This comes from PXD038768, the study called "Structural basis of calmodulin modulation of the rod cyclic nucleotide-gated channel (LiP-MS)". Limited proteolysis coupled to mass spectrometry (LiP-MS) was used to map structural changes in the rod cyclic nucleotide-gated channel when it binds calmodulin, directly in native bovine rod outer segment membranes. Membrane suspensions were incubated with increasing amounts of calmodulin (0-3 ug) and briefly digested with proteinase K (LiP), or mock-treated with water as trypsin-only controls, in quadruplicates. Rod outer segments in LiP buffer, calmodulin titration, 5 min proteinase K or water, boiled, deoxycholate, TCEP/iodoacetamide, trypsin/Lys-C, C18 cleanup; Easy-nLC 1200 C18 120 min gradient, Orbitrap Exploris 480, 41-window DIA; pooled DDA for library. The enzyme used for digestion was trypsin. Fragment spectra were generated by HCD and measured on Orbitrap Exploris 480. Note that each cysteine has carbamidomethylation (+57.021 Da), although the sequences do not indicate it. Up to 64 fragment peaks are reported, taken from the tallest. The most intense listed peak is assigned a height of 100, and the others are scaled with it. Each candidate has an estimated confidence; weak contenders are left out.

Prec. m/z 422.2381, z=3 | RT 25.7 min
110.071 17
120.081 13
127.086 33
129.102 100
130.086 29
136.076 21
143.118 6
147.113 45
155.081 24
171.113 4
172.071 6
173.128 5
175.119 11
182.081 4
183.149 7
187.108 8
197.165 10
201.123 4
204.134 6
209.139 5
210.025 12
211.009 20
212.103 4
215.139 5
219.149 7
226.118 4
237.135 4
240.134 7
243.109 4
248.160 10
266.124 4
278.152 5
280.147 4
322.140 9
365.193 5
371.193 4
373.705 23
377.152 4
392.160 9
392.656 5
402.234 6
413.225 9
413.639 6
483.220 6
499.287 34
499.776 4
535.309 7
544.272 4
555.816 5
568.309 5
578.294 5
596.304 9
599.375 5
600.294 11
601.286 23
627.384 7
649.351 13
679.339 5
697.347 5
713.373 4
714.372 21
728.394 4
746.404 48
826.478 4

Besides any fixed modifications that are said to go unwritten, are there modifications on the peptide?
No reportable modification.

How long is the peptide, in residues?
The peptide is 13 residues long.

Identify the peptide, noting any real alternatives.
GPIGNAQKPPTGK
ID confidence: 0.99

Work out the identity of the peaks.
y1 (147.113), y2 (204.134), y4 (402.234), y5 (499.287), y6 (627.384), y8 (826.478), y11++ (555.816), b2 (155.081), y1-H2O (129.102), y1-NH3 (130.086), y2-NH3 (187.108), a2 (127.086), internal GNA (243.109)

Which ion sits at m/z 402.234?
The peak at m/z 402.234 is the ion y4, which here means the last 4 residues (PTGK), charge 1+.